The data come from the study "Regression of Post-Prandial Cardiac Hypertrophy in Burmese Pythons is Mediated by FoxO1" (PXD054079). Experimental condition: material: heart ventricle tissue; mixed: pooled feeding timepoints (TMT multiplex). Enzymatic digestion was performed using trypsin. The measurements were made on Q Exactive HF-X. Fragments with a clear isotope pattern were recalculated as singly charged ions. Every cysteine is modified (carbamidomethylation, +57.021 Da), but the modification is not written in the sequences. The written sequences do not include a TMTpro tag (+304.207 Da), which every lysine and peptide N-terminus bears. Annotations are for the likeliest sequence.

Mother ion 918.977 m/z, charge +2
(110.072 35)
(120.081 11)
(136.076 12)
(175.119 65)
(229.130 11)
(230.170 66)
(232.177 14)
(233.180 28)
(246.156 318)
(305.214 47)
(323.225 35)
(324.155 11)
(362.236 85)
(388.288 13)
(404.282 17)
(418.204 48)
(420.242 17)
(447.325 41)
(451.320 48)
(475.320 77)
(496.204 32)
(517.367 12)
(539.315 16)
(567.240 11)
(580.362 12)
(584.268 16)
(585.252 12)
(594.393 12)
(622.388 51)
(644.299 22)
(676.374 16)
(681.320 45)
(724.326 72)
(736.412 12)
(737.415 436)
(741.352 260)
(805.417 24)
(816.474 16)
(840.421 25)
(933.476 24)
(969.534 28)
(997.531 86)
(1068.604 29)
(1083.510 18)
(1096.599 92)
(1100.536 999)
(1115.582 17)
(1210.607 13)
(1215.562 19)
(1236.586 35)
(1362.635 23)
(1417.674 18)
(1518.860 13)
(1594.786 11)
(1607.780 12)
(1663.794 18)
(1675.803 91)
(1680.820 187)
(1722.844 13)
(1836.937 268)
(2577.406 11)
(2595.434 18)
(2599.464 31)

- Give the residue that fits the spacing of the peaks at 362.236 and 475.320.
  The spacing of 113.084 matches leucine or isoleucine (L/I), whose residue mass is 113.084.

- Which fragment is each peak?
  120.081 is Imm-F | 136.076 is Imm-Y | 175.119 is y1 | 229.130 is y2-17 | 246.156 is y2 | 305.214 is cleaved tag | 324.155 is PPE internal | 362.236 is b1 | 418.204 is y4 | 447.325 is a2 | 475.320 is b2 | 496.204 is PPEGD internal | 567.240 is PPEGDA internal | 594.393 is a3 | 622.388 is b3 | 644.299 is y6 | 724.326 is y7-17 | 737.415 is b4 | 741.352 is y7 | 840.421 is y8 | 969.534 is a6 | 997.531 is b6 | 1068.604 is a7 | 1083.510 is y10-17 | 1096.599 is b7 | 1100.536 is y10 | 1215.562 is y11 | 1362.635 is y12 | 1836.937 is parent

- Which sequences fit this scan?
    GIFDPYVPPEGDAR: firm

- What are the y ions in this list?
  y1, y2, y4, y6, y7, y8, y10, y11 and y12.

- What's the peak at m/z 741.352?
  m/z 741.352 represents y7, namely the last 7 residues (PPEGDAR), charge 1+.